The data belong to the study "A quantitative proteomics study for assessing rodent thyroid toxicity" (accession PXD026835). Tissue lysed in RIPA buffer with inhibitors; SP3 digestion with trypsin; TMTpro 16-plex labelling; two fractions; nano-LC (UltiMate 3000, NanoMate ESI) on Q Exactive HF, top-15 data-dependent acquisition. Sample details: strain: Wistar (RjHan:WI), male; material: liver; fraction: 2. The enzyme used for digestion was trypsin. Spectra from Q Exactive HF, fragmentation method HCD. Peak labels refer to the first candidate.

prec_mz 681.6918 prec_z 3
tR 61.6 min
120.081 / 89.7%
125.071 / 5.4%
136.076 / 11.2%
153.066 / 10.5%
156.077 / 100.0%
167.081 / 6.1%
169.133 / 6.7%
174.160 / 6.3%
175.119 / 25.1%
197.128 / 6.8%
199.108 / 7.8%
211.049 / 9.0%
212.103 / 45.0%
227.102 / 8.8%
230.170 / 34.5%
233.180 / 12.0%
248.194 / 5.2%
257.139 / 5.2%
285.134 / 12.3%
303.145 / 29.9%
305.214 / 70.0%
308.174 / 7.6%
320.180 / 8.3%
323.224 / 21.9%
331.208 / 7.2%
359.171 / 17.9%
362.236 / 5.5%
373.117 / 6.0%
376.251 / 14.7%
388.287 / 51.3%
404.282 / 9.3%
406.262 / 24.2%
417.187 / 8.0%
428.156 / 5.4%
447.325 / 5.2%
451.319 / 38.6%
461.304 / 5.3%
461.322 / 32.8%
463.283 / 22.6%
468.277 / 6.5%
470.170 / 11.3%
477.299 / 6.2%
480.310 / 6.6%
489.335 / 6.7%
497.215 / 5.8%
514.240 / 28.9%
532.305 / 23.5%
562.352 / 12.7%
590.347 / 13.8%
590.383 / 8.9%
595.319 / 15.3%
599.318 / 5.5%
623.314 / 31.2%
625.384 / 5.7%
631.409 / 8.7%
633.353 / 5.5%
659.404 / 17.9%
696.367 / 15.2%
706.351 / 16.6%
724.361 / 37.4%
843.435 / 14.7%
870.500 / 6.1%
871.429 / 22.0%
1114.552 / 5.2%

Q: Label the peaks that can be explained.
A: imm. F at 120.081, y1 at 156.077, y2-H2O at 285.134, y2 at 303.145, cleaved tag at 305.214, int PNF at 359.171, b1 at 406.262, y3 at 417.187, b2 at 463.283, y4-NH3 at 497.215, y4 at 514.240, a3 at 595.319, b3 at 623.314, int PEK(+304.21) at 659.404, a4 at 696.367, b4-H2O at 706.351, b4 at 724.361, a5 at 843.435, int PEK(+304.21)PN at 870.500, b5 at 871.429

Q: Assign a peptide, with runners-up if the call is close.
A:
1. (+304.21)-TGC(+57.02)TFPEK(+304.21)PNFH (confident)

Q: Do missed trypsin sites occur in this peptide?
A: No site was missed.

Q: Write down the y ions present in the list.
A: y1, y2, y3 and y4.